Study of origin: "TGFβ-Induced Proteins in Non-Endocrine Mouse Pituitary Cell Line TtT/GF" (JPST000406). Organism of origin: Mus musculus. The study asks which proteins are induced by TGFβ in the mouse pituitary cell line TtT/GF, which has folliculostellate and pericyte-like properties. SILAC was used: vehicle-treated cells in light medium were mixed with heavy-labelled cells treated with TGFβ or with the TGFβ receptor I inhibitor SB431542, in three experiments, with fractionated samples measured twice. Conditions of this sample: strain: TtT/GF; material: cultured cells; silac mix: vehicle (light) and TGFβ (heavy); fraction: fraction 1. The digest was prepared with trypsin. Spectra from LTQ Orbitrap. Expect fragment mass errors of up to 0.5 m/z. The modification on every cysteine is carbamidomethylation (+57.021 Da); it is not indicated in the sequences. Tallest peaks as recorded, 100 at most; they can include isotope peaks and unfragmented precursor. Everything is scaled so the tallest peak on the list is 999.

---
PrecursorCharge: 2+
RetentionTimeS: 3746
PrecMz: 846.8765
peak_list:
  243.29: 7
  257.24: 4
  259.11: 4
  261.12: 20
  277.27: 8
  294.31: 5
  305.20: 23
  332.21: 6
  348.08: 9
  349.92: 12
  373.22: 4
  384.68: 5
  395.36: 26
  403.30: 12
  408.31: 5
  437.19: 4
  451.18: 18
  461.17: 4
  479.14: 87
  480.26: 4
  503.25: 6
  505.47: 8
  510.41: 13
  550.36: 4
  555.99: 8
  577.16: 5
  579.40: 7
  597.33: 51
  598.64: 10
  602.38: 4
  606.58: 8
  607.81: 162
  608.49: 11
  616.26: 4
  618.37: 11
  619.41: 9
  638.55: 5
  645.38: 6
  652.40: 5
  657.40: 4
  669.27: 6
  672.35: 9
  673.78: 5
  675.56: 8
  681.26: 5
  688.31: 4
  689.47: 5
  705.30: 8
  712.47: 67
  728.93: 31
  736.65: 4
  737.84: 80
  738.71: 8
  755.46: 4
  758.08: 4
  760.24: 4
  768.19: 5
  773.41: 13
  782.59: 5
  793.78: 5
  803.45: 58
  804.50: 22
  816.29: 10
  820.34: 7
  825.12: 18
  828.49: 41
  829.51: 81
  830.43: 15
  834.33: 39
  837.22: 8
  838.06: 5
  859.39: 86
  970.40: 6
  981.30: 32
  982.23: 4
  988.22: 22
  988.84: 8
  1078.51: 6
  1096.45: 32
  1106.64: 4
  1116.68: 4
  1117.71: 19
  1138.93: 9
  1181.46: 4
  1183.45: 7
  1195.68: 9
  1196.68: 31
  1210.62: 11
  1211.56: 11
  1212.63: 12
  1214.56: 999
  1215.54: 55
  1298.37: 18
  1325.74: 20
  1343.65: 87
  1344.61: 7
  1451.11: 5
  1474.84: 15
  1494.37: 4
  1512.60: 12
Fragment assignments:
| m/z | ion |
|---|---|
| 395.36 | y3 |
| 597.33 | y5 |
| 712.47 | y6 |
| 859.39 | y7 |
| 1214.56 | y10 |
| 607.81 | y10(2+) |
| 1343.65 | y11 |
| 737.84 | y12(2+) |
| 479.14 | b4 |
| 834.33 | b7 |
| 981.30 | b8 |
| 1096.45 | b9 |
| 1196.68 | y10-H2O |
| 728.93 | y12-H2O(2+) |
| 480.26 | b4 13C |
| 982.23 | b8 13C |
| 1215.54 | y10 13C |
| 1344.61 | y11 13C |
Best match: FAMEPEEFDSDTLR[Label:13C(6)] (0.99)
Mods: a heavy SILAC label on R14 | Formula: C67[13C]6H107N17O27S | Bonds covered: 7 of 13 | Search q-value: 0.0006 | Protein: Protein disulfide-isomerase A4 (Pdia4, P08003) | Protein's organism: Mus musculus | Measured neutral mass: 1691.738 Da